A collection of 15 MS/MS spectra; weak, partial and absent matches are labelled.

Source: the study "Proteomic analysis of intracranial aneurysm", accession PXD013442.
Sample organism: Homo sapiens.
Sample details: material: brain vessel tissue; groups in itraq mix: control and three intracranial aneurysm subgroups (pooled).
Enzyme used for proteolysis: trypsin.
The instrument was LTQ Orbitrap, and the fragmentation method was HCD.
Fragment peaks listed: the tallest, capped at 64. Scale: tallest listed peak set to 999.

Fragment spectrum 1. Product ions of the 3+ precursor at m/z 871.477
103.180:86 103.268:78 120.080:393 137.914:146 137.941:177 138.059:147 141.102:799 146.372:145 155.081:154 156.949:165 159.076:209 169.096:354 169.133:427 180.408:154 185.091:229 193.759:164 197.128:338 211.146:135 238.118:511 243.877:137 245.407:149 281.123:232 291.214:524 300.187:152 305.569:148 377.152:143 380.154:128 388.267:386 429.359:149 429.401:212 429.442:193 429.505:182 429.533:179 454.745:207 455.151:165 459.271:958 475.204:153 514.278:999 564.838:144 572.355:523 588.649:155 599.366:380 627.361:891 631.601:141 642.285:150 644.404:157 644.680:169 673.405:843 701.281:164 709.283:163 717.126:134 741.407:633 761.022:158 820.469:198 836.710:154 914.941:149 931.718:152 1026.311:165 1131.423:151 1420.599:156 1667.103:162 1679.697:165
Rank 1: (itraq4)-ASGPGLNTTGVPASLPVEFTID(-h2o)AK(itraq4) - low, 40%
Labelled peaks: 514.278 = b5, 459.271 = y3, 627.361 = b6, 673.405 = y5, 741.407 = b7, 291.214 = y1, 572.355 = y4, 120.080 = imm. F, 599.366 = a6, 820.469 = y6

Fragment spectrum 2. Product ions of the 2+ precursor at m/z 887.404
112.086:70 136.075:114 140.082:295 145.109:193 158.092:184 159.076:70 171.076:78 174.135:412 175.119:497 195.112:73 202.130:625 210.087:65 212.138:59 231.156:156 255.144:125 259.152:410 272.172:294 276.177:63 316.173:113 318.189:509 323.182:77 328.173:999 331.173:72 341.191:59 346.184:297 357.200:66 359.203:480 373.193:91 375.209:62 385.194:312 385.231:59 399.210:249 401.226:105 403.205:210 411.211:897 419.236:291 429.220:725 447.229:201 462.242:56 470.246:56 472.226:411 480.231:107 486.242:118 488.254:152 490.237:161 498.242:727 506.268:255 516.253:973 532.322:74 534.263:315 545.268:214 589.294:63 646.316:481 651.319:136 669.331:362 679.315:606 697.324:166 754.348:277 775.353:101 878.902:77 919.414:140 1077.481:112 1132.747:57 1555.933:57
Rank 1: (itraq4)-GGSTSYGTGSETE(cam)SPR - medium, 65%; or (itraq4)-GGSTSYGTGSE(cam)TESPR - very low, 5%
Labelled peaks (top candidate): 328.173 = b3-H2O, 516.253 = b5-H2O, 429.220 = b4-H2O, 202.130 = b1, 679.315 = b6-H2O, 318.189 = a3, 175.119 = y1, 646.316 = y5, 359.203 = y3, 174.135 = a1, 259.152 = b2, 669.331 = a6, 534.263 = b5, 346.184 = b3, 272.172 = y2, 419.236 = a4, 754.348 = b7, 506.268 = a5, 545.268 = y4, 447.229 = b4, 145.109 = tag ion, 158.092 = y1-NH3, 697.324 = b6, 231.156 = a2, 919.414 = y8, 255.144 = y2-NH3, 136.075 = imm. Y, 1077.481 = y10, 775.353 = y6, 112.086 = imm. R-NH3, 159.076 = int GT, 341.191 = y3-H2O

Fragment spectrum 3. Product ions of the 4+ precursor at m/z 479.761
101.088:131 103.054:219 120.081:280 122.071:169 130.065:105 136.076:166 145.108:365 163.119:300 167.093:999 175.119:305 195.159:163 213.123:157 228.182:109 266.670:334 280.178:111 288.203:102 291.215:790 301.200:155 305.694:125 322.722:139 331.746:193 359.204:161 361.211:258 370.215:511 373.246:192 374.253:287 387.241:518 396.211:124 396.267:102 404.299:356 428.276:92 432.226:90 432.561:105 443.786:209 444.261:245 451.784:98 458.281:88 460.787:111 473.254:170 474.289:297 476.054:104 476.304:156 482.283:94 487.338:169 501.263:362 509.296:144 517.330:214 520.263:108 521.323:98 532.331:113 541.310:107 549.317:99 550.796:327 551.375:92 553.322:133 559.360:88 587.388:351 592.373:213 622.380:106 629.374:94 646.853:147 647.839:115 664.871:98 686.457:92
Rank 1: no confident match

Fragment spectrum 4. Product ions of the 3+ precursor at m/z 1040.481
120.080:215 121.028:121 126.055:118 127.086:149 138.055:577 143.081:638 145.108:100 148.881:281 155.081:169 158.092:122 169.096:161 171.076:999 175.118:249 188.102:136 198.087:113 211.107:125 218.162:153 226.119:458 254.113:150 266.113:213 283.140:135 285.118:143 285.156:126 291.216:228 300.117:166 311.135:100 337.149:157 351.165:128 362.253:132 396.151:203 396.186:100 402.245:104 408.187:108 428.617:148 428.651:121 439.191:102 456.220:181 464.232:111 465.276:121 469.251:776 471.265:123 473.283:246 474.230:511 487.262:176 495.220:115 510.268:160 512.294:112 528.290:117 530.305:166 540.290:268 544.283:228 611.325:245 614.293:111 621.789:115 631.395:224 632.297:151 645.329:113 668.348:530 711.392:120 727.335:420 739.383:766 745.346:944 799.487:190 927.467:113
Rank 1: (itraq4)-GPP(ox)GAAGAP(ox)GPQGFQGPAGEP(ox)GEP(ox)GQTGP(ox)AGAR - very low, 15%; or (itraq4)-GPP(ox)GAAGAP(ox)GP(ox)QGFQGPAGEP(ox)GEPGQTGP(ox)AGAR - very low, 5%; or (itraq4)-GPP(ox)GAAGAP(ox)GPQGFQGP(ox)AGEP(ox)GEPGQTGP(ox)AGAR - very low, 5%
Labelled peaks (top candidate): 469.251 = b4, 739.383 = b8, 668.348 = b7, 226.119 = int GPA, 540.290 = b5, 175.118 = y1, 611.325 = b6, 544.283 = y6, 120.080 = imm. F, 487.262 = y5, 300.117 = int GEP(ox), 283.140 = int GPQ, 158.092 = y1-NH3, 711.392 = a8, 621.789 = y13++, 645.329 = y7, 512.294 = a5, 145.108 = tag ion, 396.186 = int P(ox)GPQ

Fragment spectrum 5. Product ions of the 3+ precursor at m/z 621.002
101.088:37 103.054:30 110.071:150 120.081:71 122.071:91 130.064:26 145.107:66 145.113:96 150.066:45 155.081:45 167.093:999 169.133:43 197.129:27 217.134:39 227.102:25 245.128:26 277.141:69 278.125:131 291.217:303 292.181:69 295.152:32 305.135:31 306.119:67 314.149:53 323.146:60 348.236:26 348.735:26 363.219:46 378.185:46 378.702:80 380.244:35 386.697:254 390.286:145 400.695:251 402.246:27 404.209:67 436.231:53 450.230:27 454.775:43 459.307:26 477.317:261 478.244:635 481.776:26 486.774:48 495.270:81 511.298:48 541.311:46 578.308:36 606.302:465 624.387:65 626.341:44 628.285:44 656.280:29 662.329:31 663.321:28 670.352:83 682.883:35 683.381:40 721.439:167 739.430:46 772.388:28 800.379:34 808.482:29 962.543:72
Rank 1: (itraq4)-FADQH(cam)VPGSPFSVK(itraq4) - medium, 75%
Labelled peaks: 478.244 = b3, 606.302 = b4, 291.217 = y1, 477.317 = y3, 400.695 = b5++, 721.439 = y5, 110.071 = imm. H, 390.286 = y2, 962.543 = y8, 120.081 = imm. F, 292.181 = b1, 624.387 = y4, 323.146 = int QH(cam), 363.219 = b2, 155.081 = int PG, 169.133 = int VP-CO, 683.381 = y11-H2O++, 217.134 = int PF-CO, 578.308 = a4, 800.379 = b5, 295.152 = int QH(cam)-CO, 808.482 = y6, 772.388 = a5, 197.129 = int VP, 450.230 = b6++, 481.776 = y8++, 459.307 = y3-H2O, 245.128 = int PF

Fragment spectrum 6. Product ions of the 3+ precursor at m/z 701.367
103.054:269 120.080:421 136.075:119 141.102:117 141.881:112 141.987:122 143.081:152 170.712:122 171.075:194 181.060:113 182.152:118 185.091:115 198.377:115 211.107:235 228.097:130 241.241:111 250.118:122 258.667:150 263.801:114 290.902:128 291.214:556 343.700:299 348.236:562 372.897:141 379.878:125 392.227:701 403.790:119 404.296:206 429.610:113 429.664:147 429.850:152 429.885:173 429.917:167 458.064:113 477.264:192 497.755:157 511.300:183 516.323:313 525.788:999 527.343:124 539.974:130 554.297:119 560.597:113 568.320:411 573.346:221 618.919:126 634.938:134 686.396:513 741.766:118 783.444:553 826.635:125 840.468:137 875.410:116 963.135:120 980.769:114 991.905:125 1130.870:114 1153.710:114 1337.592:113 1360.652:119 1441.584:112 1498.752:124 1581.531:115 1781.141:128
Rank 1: (itraq4)-TGPPGPSGISGPP(ox)GPP(ox)GPAGK(itraq4) - fairly high, 90%
Labelled peaks: 525.788 = y10++, 392.227 = y7++, 348.236 = y2, 291.214 = y1, 783.444 = y7, 686.396 = y6, 516.323 = y4, 343.700 = y6++, 211.107 = int PP(ox), 573.346 = y5, 171.075 = int P(ox)G, 477.264 = y9++, 143.081 = int P(ox)G-CO, 258.667 = y4++, 840.468 = y8, 554.297 = b5, 185.091 = int PS

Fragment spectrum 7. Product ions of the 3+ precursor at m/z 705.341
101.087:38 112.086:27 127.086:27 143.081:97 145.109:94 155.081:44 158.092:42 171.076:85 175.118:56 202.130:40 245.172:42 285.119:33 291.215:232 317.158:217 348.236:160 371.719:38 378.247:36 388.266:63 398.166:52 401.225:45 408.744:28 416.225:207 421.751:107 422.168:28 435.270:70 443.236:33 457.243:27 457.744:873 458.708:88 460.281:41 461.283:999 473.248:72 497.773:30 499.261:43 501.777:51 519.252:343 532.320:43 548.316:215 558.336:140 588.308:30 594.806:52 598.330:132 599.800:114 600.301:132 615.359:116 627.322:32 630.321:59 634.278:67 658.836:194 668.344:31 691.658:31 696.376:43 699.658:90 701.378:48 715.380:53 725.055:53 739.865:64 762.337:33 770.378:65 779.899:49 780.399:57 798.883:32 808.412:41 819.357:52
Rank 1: (itraq4)-GDVGIRGDP(ox)GNPGQDSQER - medium, 70%
Labelled peaks: 457.744 = b8++, 519.252 = y4, 317.158 = b2, 416.225 = b3, 600.301 = b11++ 13C, 599.800 = b11++, 145.109 = tag ion, 699.658 = precursor-NH3+++, 458.708 = y8++, 473.248 = b4, 634.278 = y5, 175.118 = y1, 398.166 = int PGQD, 819.357 = y7, 158.092 = y1-NH3, 202.130 = b1, 371.719 = b6++, 285.119 = int P(ox)GN, 762.337 = y6, 112.086 = imm. R-NH3

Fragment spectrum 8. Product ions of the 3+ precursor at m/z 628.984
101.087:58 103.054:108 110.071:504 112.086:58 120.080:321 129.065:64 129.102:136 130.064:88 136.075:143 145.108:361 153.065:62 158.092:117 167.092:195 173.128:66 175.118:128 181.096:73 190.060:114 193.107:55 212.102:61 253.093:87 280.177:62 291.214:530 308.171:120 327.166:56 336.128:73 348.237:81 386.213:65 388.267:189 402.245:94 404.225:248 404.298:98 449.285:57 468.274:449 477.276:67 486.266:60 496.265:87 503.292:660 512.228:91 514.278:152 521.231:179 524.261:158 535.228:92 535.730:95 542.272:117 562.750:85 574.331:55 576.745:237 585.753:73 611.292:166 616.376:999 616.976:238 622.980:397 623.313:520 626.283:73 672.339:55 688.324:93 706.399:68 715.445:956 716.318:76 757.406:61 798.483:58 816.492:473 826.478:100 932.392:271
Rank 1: (itraq4)-YSFC(pam)TDHTVLVQTR - fairly high, 90%
Labelled peaks: 616.376 = y5, 715.445 = y6, 503.292 = y4, 623.313 = precursor-NH3+++, 110.071 = imm. H, 816.492 = y7, 468.274 = y8-H2O++, 622.980 = precursor-H2O+++, 145.108 = tag ion, 120.080 = imm. F, 932.392 = b6, 404.225 = y3, 576.745 = b8-H2O++, 524.261 = b3-H2O, 514.278 = a3, 136.075 = imm. Y, 175.118 = y1, 308.171 = b1, 542.272 = b3, 158.092 = y1-NH3, 535.730 = b7++ 13C, 688.324 = a4, 535.228 = b7++, 253.093 = int DH, 716.318 = b4, 585.753 = b8++, 626.283 = b9-H2O++, 477.276 = y8++, 386.213 = y3-H2O, 280.177 = a1, 486.266 = y4-NH3, 798.483 = y7-H2O, 112.086 = imm. R-NH3, 672.339 = y11++

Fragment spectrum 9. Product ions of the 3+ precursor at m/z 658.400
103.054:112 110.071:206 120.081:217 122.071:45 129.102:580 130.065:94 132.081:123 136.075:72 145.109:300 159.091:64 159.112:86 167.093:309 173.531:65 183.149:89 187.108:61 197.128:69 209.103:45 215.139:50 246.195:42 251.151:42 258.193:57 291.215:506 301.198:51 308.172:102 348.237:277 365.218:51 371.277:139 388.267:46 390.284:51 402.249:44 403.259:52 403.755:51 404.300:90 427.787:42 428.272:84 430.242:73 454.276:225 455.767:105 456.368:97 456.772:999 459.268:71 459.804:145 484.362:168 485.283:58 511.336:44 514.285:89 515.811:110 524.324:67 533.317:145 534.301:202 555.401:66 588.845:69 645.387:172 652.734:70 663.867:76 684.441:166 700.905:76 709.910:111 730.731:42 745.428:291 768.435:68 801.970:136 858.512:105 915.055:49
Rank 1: (itraq4)-ILLAELEQ(deam)LK(itraq4)GQGK(itraq4) - fairly high, 90%; or (itraq4)-ILLAELEQLK(itraq4)GQ(deam)GK(itraq4) - very low, 5%
Labelled peaks (top candidate): 291.215 = y1, 145.109 = tag ion, 745.428 = y11++, 348.237 = y2, 645.387 = y9++, 484.362 = b3, 684.441 = b5, 533.317 = y4, 459.804 = y6++, 371.277 = b2, 801.970 = y12++, 709.910 = y10++, 515.811 = y7-NH3++, 858.512 = y13++, 456.368 = a3, 700.905 = y10-H2O++, 459.268 = y3-NH3, 652.734 = precursor-NH3+++, 588.845 = y8++, 524.324 = y7++, 555.401 = b4, 258.193 = b1, 403.259 = y5++

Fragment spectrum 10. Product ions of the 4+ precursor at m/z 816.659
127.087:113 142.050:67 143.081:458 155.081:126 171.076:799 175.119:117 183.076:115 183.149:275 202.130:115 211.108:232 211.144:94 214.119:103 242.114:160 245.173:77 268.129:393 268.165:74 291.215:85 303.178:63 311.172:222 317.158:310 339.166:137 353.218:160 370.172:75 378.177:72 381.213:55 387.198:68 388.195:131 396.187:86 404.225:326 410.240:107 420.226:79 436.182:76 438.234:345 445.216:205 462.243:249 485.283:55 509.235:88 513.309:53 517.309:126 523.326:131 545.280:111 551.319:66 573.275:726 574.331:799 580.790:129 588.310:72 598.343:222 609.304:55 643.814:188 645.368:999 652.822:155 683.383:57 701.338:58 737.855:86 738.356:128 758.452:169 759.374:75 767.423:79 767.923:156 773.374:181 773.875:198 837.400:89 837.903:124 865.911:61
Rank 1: unknown

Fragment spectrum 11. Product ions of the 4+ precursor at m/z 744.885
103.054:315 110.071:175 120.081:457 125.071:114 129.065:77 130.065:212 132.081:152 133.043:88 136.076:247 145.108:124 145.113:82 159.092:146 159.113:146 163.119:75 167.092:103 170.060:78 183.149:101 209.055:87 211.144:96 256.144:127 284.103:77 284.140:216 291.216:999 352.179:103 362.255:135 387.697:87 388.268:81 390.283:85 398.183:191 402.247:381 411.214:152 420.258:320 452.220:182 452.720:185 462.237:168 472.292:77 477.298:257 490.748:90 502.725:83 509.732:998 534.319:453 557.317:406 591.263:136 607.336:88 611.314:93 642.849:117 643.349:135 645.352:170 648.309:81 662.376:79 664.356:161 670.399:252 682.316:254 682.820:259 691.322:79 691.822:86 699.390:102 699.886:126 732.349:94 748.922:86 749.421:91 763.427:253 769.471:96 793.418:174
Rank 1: (itraq4)-R(me)MPC(cam)AEDYLSVVLNQLC(cam)VLHEK(itraq4) - fairly high, 85%
Labelled peaks: 291.216 = y1, 509.732 = b7++, 557.317 = y3, 402.247 = y2-H2O, 420.258 = y2, 682.820 = b10-H2O++ 13C, 682.316 = b10-H2O++, 670.399 = y4, 136.076 = imm. Y, 452.720 = b6++ 13C, 452.220 = b6++, 110.071 = imm. H, 591.263 = b8++, 643.349 = y9++ 13C, 699.886 = y10++ 13C, 145.108 = tag ion, 642.849 = y9++, 352.179 = b4++, 699.390 = y10++, 769.471 = y5, 732.349 = b11-NH3++, 749.421 = y11++ 13C, 133.043 = imm. C(cam), 387.697 = b5++, 691.822 = b10++ 13C, 748.922 = y11++, 691.322 = b10++

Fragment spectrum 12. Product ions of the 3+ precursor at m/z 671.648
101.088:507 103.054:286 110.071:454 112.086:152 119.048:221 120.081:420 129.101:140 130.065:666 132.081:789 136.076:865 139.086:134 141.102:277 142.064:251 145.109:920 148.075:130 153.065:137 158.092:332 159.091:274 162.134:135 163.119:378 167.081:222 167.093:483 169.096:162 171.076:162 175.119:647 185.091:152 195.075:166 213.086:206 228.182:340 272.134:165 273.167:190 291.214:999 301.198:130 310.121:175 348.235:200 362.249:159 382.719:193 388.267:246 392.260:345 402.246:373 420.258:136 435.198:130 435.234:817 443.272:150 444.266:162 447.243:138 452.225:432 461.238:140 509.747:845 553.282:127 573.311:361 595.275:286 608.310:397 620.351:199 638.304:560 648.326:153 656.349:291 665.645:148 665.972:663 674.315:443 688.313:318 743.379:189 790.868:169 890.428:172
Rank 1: (itraq4)-QC(cam)SK(itraq4)ED(-h2o)GGGWWYNR - medium, 75%; or (itraq4)-QC(cam)SK(itraq4)E(-h2o)DGGGWWYNR - very low, 10%; or (itraq4)-QC(cam)S(-h2o)K(itraq4)EDGGGWWYNR - very low, 5%
Labelled peaks (top candidate): 145.109 = tag ion, 136.076 = imm. Y, 509.747 = b6++, 665.972 = precursor-NH3+++, 175.119 = y1, 638.304 = y4, 452.225 = y3, 158.092 = y1-NH3, 688.313 = b10++, 595.275 = b9++, 159.091 = imm. W, 273.167 = b1, 790.868 = y12++, 272.134 = y2-NH3, 112.086 = imm. R-NH3, 665.645 = precursor-H2O+++, 461.238 = b5++, 435.198 = y3-NH3

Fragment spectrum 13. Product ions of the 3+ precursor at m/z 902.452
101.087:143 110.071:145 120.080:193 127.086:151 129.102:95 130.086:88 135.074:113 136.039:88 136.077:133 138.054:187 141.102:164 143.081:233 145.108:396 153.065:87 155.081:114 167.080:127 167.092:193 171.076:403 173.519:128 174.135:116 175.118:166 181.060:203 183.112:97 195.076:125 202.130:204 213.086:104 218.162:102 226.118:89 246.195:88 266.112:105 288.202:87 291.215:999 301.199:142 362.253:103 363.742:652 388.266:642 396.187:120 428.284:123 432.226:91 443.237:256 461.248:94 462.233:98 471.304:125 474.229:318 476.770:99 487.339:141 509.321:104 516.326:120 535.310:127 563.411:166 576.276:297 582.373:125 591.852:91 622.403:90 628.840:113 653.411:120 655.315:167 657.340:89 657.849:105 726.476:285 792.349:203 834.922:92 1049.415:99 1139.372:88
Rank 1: (itraq4)-TSQN(deam)SELNNM(ox)QDLVEDYK(itraq4)K(itraq4) - medium, 65%
Labelled peaks: 291.215 = y1, 363.742 = y3++, 145.108 = tag ion, 576.276 = b4, 726.476 = y3, 443.237 = b3-H2O, 792.349 = b6, 563.411 = y2, 136.077 = imm. Y, 535.310 = y6++, 218.162 = a1, 476.770 = y5-H2O++, 461.248 = b3, 834.922 = y11-H2O++, 591.852 = y7++

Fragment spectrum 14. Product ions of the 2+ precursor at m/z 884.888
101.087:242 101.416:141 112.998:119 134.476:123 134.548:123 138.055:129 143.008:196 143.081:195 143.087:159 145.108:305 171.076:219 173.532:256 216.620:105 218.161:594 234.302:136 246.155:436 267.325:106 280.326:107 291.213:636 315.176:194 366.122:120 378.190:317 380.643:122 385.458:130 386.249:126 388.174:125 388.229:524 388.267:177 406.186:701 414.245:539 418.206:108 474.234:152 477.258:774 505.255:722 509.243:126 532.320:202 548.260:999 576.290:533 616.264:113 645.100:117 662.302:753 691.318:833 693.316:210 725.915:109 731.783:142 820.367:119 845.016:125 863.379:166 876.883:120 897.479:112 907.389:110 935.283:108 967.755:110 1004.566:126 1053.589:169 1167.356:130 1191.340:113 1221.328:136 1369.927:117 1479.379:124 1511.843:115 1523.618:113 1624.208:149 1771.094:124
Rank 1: (itraq4)-TC(cam)VADESAENC(cam)D(-h2o)K(itraq4) - fairly high, 90%
Labelled peaks: 548.260 = y3, 691.318 = b5, 477.258 = a3, 662.302 = y4, 505.255 = b3, 406.186 = b2, 291.213 = y1, 218.161 = a1, 576.290 = b4, 388.229 = y2, 246.155 = b1, 378.190 = a2, 145.108 = tag ion, 388.174 = b2-H2O, 820.367 = b6, 1523.618 = y12, 907.389 = b7

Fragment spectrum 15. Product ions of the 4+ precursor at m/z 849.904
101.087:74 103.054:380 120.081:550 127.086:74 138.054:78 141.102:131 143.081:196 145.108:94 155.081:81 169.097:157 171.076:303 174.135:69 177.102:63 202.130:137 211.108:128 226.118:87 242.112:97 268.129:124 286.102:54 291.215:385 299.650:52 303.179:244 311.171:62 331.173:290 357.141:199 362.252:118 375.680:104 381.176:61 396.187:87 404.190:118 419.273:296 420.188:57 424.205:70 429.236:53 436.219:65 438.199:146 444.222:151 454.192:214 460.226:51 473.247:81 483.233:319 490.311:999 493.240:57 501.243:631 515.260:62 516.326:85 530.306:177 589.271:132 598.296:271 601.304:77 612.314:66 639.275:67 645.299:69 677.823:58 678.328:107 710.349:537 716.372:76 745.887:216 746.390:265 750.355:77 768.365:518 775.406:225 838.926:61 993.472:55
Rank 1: (itraq4)-GEP(ox)GPP(ox)GPAGFAGP(ox)P(ox)GADGQP(ox)GAK(itraq4)GEP(ox)GDAGAK(itraq4) - very low, 35%
Labelled peaks: 490.311 = y4, 501.243 = b4, 120.081 = imm. F, 710.349 = y20+++, 768.365 = b7, 291.215 = y1, 483.233 = b4-H2O, 171.076 = int P(ox)G, 419.273 = y3, 331.173 = b2, 598.296 = b5, 303.179 = a2, 775.406 = y7, 357.141 = int P(ox)GAD, 143.081 = int P(ox)G-CO, 530.306 = int AK(itraq4)GE, 169.097 = int PA, 444.222 = b3, 438.199 = int P(ox)GPP(ox)G, 202.130 = b1, 141.102 = int PA-CO, 211.108 = int PP(ox), 268.129 = int P(ox)GP, 362.252 = y2, 242.112 = int QP(ox), 145.108 = tag ion, 226.118 = int GPA, 396.187 = int P(ox)GPAG, 155.081 = int GP, 473.247 = a4, 750.355 = b7-H2O, 127.086 = int GP-CO, 174.135 = a1, 436.219 = int PP(ox)GPA, 381.176 = int P(ox)GPP(ox), 493.240 = int PP(ox)GPAG, 993.472 = b10, 286.102 = int P(ox)GD